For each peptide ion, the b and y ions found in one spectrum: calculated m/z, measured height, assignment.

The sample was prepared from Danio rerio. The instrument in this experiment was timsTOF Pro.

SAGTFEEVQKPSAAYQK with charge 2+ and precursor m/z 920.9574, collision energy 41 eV
* 438.235 -> 100 y3
* 764.394 -> 61 y7
* 317.146 -> 51 b4
* 821.368 -> 48 b8
* 1119.616 -> 47 y10
* 593.257 -> 36 b6
* 949.426 -> 34 b9
* 464.214 -> 27 b5
* 509.272 -> 24 y4
* 1020.547 -> 24 y9
* 275.171 -> 23 y2
* 722.299 -> 16 b7
* 892.489 -> 11 y8

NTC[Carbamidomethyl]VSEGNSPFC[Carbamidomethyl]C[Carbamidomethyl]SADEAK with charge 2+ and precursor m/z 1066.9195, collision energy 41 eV
* 691.272 -> 100 b6
* 376.129 -> 96 b3
* 1184.471 -> 95 y10
* 562.229 -> 80 b5
* 462.219 -> 77 y4
* 475.197 -> 65 b4
* 1087.418 -> 64 y9
* 533.257 -> 57 y5
* 780.319 -> 57 y7
* 1271.503 -> 52 y11
* 748.293 -> 49 b7
* 862.336 -> 47 b8
* 620.289 -> 43 y6
* 1353.520 -> 43 b12
* 940.350 -> 37 y8
* 347.193 -> 20 y3
* 1193.489 -> 15 b11
* 1442.568 -> 13 y13
* 949.368 -> 12 b9

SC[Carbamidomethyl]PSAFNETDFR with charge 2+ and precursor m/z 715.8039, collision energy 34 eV
* 248.070 -> 100 b2
* 322.187 -> 83 y2
* 650.260 -> 71 b6
* 999.453 -> 71 y8
* 432.155 -> 69 b4
* 1183.538 -> 68 y10
* 781.348 -> 63 y6
* 538.262 -> 44 y4
* 928.416 -> 44 y7
* 437.214 -> 42 y3
* 503.192 -> 42 b5
* 667.305 -> 34 y5
* 345.123 -> 15 b3
* 1086.485 -> 15 y9

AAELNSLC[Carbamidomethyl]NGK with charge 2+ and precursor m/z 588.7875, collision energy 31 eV
* 272.124 -> 100 b3
* 678.324 -> 91 y6
* 792.367 -> 73 y7
* 478.208 -> 56 y4
* 318.177 -> 54 y3
* 385.208 -> 54 b4
* 499.251 -> 52 b5
* 591.292 -> 32 y5
* 905.451 -> 27 y8
* 586.283 -> 25 b6
* 1030.462 -> 22 b10
* 204.134 -> 19 y2
* 1034.494 -> 18 y9
* 1105.531 -> 10 y10
* 859.398 -> 7 b8